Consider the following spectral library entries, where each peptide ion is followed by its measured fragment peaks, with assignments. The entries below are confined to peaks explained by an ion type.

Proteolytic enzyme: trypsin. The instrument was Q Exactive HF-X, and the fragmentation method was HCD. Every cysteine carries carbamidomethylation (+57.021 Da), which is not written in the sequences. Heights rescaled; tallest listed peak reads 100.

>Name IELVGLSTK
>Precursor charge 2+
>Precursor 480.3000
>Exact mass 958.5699
|Ion m/z|Abundance|Annotation|
|---|---|---|
|102.057|5|imm E|
|129.104|8|y1-H2O|
|130.088|4|y1-NH3|
|147.115|11|y1|
|161.094|2|internal ST-CO|
|171.079|3|internal ST-H2O|
|171.115|2|internal GL|
|185.168|6|internal LV-CO|
|189.090|3|internal ST|
|213.162|4|internal LV|
|215.142|100|a2|
|230.153|2|y2-H2O|
|243.137|78|b2|
|248.164|6|y2|
|258.148|3|internal GLS|
|270.186|6|internal LVG|
|317.187|2|y3-H2O|
|335.197|19|y3|
|356.224|12|b3|
|448.283|4|y4|
|505.305|44|y5|
|604.376|35|y6|
|699.445|3|y7-H2O|
|717.461|78|y7|
|828.498|8|y8-H2O|
|846.509|41|y8|
$$$$
Confidence: 99%

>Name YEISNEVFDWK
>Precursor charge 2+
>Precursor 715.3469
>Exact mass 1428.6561
|Ion m/z|Abundance|Annotation|
|---|---|---|
|102.057|4|imm E|
|120.083|8|imm F|
|129.104|6|y1-H2O|
|130.088|4|y1-NH3|
|136.078|77|imm Y|
|147.115|9|y1|
|159.094|7|imm W|
|173.131|3|internal IS-CO|
|201.126|6|internal IS|
|226.086|2|internal NE-H2O|
|229.121|3|internal EV|
|244.097|4|internal NE|
|265.122|81|a2|
|293.118|100|b2|
|302.119|6|internal DW|
|316.171|3|y2-NH3|
|331.130|7|internal SNE|
|333.197|36|y2|
|343.166|4|internal NEV|
|406.203|5|b3|
|430.202|7|internal SNEV|
|444.213|4|internal EISN|
|448.226|14|y3|
|595.297|21|y4|
|694.367|12|y5|
|823.407|6|y6|
|937.454|13|y7|
|1007.460|2|y8-NH3|
|1024.489|44|y8|
|1137.575|32|y9|
|1266.624|4|y10|
$$$$
Confidence: 99%

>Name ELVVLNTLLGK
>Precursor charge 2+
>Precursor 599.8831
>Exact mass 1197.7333
|Ion m/z|Abundance|Annotation|
|---|---|---|
|102.057|4|a1|
|129.104|7|y1-H2O|
|130.088|4|y1-NH3|
|147.115|6|y1|
|171.115|3|internal LG|
|171.152|18|internal VV-CO|
|185.168|10|internal LV-CO|
|199.147|12|internal VV|
|204.137|26|y2|
|213.163|10|internal LV|
|215.142|100|a2|
|216.101|5|internal NT|
|225.127|16|b2-H2O|
|228.138|3|internal LN|
|243.137|88|b2|
|284.201|3|internal LLG|
|311.175|4|internal LNT-H2O|
|317.223|20|y3|
|324.196|35|b3-H2O|
|327.206|2|internal VLN|
|329.187|11|internal LNT|
|342.207|29|b3|
|423.265|15|b4-H2O|
|428.257|4|internal VLNT|
|430.309|8|y4|
|441.277|5|b4|
|442.272|11|internal LNTL|
|513.345|3|y5-H2O|
|531.358|13|y5|
|536.350|3|b5-H2O|
|628.380|6|y6-NH3|
|645.401|48|y6|
|741.457|4|y7-NH3|
|751.443|2|b7-H2O|
|758.488|91|y7|
|857.558|74|y8|
|956.627|41|y9|
$$$$
Confidence: 99%